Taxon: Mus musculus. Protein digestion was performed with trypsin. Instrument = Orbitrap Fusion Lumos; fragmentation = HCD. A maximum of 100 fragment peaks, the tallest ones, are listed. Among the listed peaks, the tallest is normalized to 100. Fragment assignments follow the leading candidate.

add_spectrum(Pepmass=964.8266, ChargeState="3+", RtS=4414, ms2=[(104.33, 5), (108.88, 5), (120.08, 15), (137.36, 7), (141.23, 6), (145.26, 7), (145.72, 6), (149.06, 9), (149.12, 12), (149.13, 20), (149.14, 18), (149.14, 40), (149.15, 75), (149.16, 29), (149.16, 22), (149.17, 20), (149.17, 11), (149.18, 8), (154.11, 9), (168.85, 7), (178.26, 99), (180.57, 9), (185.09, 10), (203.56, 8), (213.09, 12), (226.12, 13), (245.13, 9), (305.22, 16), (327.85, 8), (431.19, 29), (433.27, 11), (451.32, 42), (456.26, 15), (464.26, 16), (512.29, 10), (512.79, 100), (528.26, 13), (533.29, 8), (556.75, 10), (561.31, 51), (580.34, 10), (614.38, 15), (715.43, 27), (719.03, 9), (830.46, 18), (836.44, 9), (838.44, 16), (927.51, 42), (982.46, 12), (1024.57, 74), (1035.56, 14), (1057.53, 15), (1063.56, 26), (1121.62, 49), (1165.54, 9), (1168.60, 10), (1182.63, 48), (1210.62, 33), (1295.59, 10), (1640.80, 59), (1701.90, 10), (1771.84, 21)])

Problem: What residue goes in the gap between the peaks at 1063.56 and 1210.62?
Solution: The two peaks differ by 147.06; this matches phenylalanine (F), residue mass 147.07.

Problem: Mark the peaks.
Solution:
  451.32 y1 +K[TMTpro]
  614.38 y2 +Y
  715.43 y3 +T
  830.46 y4 +D
  927.51 y5 +P
  464.26 y5 2+
  1024.57 y6 +P
  512.79 y6 2+
  1121.62 y7 +P
  561.31 y7 2+
  456.26 b4
  838.44 b8
  1063.56 b10 +PQ
  1210.62 b11 +F
  1640.80 b15
  1771.84 b16 +M
  120.08 b2-NH3 2+
  1035.56 a10
  1182.63 a11
  185.09 int(PS)
  213.09 int(PD)
  226.12 int(PQ)
  245.13 int(FP)
  431.19 int(PFAD)
  305.22 intact tag

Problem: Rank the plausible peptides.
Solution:
1) VRAEPTPSPQFPFADMPPPDTYK[TMTpro] 0.99

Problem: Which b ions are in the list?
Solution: b4, b8, b10, b11, b15 and b16.

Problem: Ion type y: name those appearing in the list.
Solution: y1, y2, y3, y4, y5, y6 and y7.

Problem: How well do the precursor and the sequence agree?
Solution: m/z calculated: 964.8236. Resulting error: +3.1 ppm.